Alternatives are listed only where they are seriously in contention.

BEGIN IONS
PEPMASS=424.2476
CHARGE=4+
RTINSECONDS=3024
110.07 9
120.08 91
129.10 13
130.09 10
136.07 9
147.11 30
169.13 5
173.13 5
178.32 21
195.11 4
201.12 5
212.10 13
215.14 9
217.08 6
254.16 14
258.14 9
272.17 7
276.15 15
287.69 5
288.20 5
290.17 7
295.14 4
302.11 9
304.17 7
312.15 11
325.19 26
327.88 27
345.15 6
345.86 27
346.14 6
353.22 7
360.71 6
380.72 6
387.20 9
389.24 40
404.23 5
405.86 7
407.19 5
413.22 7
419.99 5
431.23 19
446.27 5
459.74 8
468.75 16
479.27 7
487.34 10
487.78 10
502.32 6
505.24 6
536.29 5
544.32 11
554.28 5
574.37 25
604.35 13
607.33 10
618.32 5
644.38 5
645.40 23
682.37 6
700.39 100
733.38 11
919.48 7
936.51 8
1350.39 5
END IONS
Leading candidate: PRPQQLSEIASALRK
Assignment confidence: 0.99
Close rivals: none in contention
Modified residues: none
Formula: C73H128N24O22
Monoisotopic mass: 1692.9635 Da
Error: -1.3 ppm
Precursor neutral mass: 1692.961 Da
Order not fixed by the main ion series: P1-R2, P3-Q4, A12-R14
Labelled peaks:
y1-H2O: 129.10
y1-NH3: 130.09
y1: 147.11
b2: 254.16
y5++: 287.69
b5++: 304.17
b6++: 360.71
b7++: 404.23
prec-NH3++++: 419.99
b8-H2O++: 459.74
b8++: 468.75
b4: 479.27
y4: 487.34
y9++: 487.78
y10++: 544.32
y5: 574.37
b5: 607.33
y6: 645.40
b8-NH3: 919.48

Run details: Organisms in this study: Yarrowia lipolytica and Rhodotorula toruloides. Conditions of this sample: strain: IFO0880; material: cells; method: label-free data-dependent acquisition, Orbitrap Fusion Lumos. The digestion used trypsin. Fragmentation type: HCD.